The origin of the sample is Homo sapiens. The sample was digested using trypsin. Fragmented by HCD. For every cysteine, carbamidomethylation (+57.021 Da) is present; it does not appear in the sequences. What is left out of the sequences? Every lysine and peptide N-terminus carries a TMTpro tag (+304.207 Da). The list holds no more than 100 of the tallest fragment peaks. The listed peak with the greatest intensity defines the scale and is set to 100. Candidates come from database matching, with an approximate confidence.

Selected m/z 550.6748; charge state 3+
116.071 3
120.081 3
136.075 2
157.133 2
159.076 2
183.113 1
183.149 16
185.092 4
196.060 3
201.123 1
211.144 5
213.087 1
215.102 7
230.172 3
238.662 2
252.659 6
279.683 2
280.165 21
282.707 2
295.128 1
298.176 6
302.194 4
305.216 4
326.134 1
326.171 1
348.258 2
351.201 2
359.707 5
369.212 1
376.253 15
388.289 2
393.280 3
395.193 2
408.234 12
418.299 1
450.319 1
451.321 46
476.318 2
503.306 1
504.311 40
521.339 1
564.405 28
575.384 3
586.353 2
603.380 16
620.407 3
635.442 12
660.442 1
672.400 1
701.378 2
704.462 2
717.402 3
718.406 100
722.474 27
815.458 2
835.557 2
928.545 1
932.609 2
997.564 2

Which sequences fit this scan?
AQVDPLSALK 0.99

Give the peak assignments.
{"int. SA": 159.076, "int. LS-H2O": 183.113, "int. PL-CO": 183.149, "int. DP-CO": 185.092, "int. LS": 201.123, "int. PL": 211.144, "int. DP": 213.087, "int. VD": 215.102, "int. PLS-H2O": 280.165, "y2++": 282.707, "int. PLS": 298.176, "intact tag": 305.216, "int. DPL": 326.171, "a1+": 348.258, "int. PLSA": 369.212, "b1+": 376.253, "y1+": 451.321, "a2+": 476.318, "b2+": 504.311, "y2+": 564.405, "a3+": 575.384, "b3-NH3+": 586.353, "b3+": 603.380, "y3+": 635.442, "b4-NH3+": 701.378, "y4-H2O+": 704.462, "b4+": 718.406, "y4+": 722.474, "b5+": 815.458, "y5+": 835.557, "b6+": 928.545, "y6+": 932.609, "b7-H2O+": 997.564}

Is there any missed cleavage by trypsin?
Missed sites: 0.

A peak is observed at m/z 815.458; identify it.
It is b5+ at m/z 815.458: the first 5 residues (AQVDP), charge 1+.